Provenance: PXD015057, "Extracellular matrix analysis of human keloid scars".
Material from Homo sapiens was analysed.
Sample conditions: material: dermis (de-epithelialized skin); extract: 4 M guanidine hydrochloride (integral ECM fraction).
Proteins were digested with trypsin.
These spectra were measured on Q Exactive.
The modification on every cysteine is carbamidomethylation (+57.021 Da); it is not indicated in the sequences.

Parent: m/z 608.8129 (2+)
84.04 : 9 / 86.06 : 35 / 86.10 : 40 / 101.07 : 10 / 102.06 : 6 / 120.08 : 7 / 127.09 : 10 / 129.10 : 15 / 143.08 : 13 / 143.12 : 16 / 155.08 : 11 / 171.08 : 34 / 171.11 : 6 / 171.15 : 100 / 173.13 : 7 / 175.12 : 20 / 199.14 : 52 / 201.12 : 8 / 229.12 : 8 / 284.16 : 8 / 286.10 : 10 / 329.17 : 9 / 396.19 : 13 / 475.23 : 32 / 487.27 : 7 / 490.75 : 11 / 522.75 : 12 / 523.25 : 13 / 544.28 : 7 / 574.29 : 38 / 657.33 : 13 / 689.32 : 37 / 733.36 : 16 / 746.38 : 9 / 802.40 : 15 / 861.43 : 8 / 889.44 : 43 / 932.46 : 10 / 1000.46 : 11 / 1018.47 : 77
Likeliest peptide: VVESLDVGQDR (0.99)
Modified residues: none; Chemical formula: C50H85N15O20; Calculated mass: 1215.6095 Da; Intensity explained: 64%; Bond coverage: 7 of 10; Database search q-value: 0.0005; From protein: Collagen alpha-3(VI) chain (COL6A3, P12111); Taxon: Homo sapiens; Neutral mass: 1215.611 Da
Fragment ions: 84.04: immonium E-H2O, 86.10: immonium L/I, 101.07: immonium Q, 102.06: immonium E, 171.15: a2, 173.13: SL-CO internal, 175.12: y1, 199.14: b2, 201.12: SL internal, 229.12: VE internal, 475.23: y4, 574.29: y5, 689.32: y6, 802.40: y7, 889.44: y8, 1000.46: y9-H2O, 1018.47: y9